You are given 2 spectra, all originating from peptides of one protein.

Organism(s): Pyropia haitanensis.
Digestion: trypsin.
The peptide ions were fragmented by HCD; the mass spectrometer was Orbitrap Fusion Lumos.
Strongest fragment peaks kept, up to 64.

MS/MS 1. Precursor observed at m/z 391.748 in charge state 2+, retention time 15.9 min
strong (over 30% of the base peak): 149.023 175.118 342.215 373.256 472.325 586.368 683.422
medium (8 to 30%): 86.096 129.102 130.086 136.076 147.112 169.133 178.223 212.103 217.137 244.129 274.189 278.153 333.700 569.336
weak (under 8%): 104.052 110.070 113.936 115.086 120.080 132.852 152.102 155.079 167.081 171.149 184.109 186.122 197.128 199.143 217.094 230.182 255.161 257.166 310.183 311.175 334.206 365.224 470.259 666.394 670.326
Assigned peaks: {"y1 +R": 175.118, "y2 +V": 274.189, "y3 +V": 373.256, "y4 +V": 472.325, "y5 +N": 586.368, "y6 +P": 683.422, "y6²⁺": 342.215, "b2 +VP": 197.128, "b3 +N": 311.175, "y2-NH3": 257.166, "y5-NH3": 569.336, "y6-NH3": 666.394, "y6-NH3²⁺": 333.700, "a2": 169.133, "int. VV-CO": 171.149, "int. PN-CO": 184.109, "int. VV": 199.143, "int. PN": 212.103}
Top hit: VPNVVVR
Certainty: 99%

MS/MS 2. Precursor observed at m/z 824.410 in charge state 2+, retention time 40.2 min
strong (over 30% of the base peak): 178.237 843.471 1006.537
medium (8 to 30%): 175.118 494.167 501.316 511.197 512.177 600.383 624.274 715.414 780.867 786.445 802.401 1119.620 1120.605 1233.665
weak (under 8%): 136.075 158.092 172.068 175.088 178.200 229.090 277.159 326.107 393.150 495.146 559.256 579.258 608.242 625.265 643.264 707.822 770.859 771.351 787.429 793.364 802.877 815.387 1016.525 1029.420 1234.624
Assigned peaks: {"y1 +R": 175.118, "y5": 501.316, "y6 +V": 600.383, "y7 +D": 715.414, "y8 +A": 786.445, "y9 +G": 843.471, "y10 +Y": 1006.537, "y11 +L": 1119.620, "y12 +N": 1233.665, "y1-NH3": 158.092, "b6-H2O": 511.197, "b6-NH3": 512.177, "b7-H2O": 624.274, "b7-NH3": 625.265, "immonium Y": 136.075}
Top hit: EGGGNNLYGADVAAALR
Certainty: 99%

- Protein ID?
  Uncharacterized protein (I4F81_001145, A0ACC3BKQ0, Pyropia yezoensis).

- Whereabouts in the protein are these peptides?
  EGGGNNLYGADVAAALR (434-450), VPNVVVR (471-477).

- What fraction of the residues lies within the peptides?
  Coverage: 24 of 540 residues, 4%.